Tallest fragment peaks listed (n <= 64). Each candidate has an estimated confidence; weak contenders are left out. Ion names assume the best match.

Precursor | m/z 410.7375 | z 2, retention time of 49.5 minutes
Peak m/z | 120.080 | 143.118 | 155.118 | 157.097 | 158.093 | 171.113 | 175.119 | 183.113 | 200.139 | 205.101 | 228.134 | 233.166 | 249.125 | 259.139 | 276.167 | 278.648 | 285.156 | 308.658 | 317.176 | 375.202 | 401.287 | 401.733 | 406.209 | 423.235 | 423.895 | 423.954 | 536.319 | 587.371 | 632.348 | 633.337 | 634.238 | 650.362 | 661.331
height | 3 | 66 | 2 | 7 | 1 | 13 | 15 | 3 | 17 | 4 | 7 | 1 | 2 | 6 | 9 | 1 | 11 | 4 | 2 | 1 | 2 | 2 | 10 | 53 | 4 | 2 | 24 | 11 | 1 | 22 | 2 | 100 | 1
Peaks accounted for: 120.080 imm. F | 143.118 a2 | 158.093 y1-NH3 | 171.113 b2 | 175.119 y1 | 200.139 internal-IN-CO | 228.134 internal-IN | 249.125 internal-FT | 259.139 y2-NH3 | 276.167 y2 | 285.156 b3 | 375.202 internal-NIF | 401.733 prec-H2O 2+ | 406.209 y3-NH3 | 423.235 y3 | 536.319 y4 | 632.348 y5-H2O | 633.337 y5-NH3 | 650.362 y5
Putative IDs: {"GINIFTR": "99%"}
Calculated monoisotopic mass: 819.4603 Da; Mass error: +0.2 ppm; Matched intensity: 89%; Cleavages seen: 5 of 6; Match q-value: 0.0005; Organism: Gallus gallus; Measured neutral mass: 819.460 Da; Peptide ends: one end was not made by the enzyme; Order not fixed by the main ion series: G1-I2

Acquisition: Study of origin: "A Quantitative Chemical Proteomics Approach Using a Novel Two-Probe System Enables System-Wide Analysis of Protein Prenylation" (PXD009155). Organisms in this study: Homo sapiens and Mus musculus. Proteolysis: trypsin. Measured on Q Exactive.